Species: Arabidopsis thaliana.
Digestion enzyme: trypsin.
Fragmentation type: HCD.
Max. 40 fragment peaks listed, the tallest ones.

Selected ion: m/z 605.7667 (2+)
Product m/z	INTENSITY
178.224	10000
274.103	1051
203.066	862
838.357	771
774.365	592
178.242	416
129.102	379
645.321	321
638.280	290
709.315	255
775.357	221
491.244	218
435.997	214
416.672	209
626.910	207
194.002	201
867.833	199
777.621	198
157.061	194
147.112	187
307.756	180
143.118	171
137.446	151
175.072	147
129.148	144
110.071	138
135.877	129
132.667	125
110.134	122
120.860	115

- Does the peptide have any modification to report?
  Yes. Modification(s): oxidation on M7.

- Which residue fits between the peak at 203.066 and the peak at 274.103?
  With a residue mass of 71.037, alanine (A) matches the gap of 71.037.

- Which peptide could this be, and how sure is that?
  SDAVEAM[Oxidation]ESQK
Confidence: very strong

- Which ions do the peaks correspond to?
  129.10 -> y1-H2O | 147.11 -> y1 | 175.07 -> a2 | 203.07 -> b2 | 274.10 -> b3 | 491.24 -> y4 | 638.28 -> y5 | 645.32 -> y6-CH4SO | 709.32 -> y6 | 774.37 -> y7-CH4SO | 838.36 -> y7

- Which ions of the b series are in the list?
  b2 and b3.